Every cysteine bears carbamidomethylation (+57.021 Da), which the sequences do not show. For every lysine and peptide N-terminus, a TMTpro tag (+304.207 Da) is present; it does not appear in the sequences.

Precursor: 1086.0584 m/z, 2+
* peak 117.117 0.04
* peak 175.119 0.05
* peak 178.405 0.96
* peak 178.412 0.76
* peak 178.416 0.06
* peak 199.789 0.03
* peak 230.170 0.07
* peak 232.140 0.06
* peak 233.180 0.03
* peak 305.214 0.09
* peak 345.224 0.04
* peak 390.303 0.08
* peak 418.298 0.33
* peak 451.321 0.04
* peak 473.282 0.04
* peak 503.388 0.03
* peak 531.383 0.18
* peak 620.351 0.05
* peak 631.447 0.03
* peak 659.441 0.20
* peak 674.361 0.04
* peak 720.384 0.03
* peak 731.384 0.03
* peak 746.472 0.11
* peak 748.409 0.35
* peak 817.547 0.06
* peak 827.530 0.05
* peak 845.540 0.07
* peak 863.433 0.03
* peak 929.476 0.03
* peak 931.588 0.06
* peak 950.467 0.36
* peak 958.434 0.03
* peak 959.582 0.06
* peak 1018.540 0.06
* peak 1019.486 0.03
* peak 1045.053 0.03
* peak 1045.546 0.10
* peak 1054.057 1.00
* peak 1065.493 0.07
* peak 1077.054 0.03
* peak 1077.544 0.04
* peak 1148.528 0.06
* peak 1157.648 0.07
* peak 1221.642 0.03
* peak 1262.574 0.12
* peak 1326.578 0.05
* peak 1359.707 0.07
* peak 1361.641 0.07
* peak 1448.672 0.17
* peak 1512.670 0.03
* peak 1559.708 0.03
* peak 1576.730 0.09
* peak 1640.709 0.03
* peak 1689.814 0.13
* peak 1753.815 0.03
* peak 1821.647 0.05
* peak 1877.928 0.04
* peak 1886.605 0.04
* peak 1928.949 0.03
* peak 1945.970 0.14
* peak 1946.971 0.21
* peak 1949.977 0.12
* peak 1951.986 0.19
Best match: LLQSVNM[Oxidation]DSDQFQLGR
Conf.: very strong, 99%
Alternatives: none
Modifications: oxidation on M7
Elemental formula: C86[13C]7H152N24[15N]2O31S
Intensity explained: 58%
Cleavages seen: 15 of 15
Protein match: Unconventional myosin-Ie (MYO1E, Q12965)
Protein's organism: Homo sapiens
Stretches of unproven order: none
Assigned peaks: y1 175.119, y2 232.140, y3 345.224, y4 473.282, y5 620.351, y6 748.409, y7 863.433, y8 950.467, y9 1065.493, y11 1326.578, y13 1512.670, y15 1753.815, b1 418.298, b2 531.383, b3 659.441, b4 746.472, b5 845.540, b6 959.582, b8 1221.642, y6-NH3 731.384, y10-CH4SO 1148.528, y11-CH4SO 1262.574, y12-CH4SO 1361.641, y13-CH4SO 1448.672, y14-CH4SO 1576.730, y15-CH4SO 1689.814, b5-H2O 827.530, b8-CH4SO 1157.648, b10-CH4SO 1359.707, a1 390.303, a2 503.388, a3 631.447, a5 817.547, a6 931.588, parent-CH4SO^2+ 1054.057, parent-H2O^2+ 1077.054, parent-NH3^2+ 1077.544, tag ion 305.214

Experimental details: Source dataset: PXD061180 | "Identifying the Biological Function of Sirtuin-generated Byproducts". The sample derives from Homo sapiens. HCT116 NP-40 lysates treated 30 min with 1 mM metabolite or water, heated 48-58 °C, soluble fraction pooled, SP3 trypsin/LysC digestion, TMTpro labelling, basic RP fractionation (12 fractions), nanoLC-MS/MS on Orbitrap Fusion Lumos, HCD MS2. Conditions of this sample: strain: HCT116; material: cell lysate; extract: soluble fraction after 48-58 °C heat gradient; multiplexed treatments: water control, O-acetyl-ADP-ribose, ADP-ribose, nicotinamide, NAD, AMP (1 mM each). Digestion of the proteins employed trypsin. Fragmentation: HCD; instrument: Orbitrap Fusion Lumos.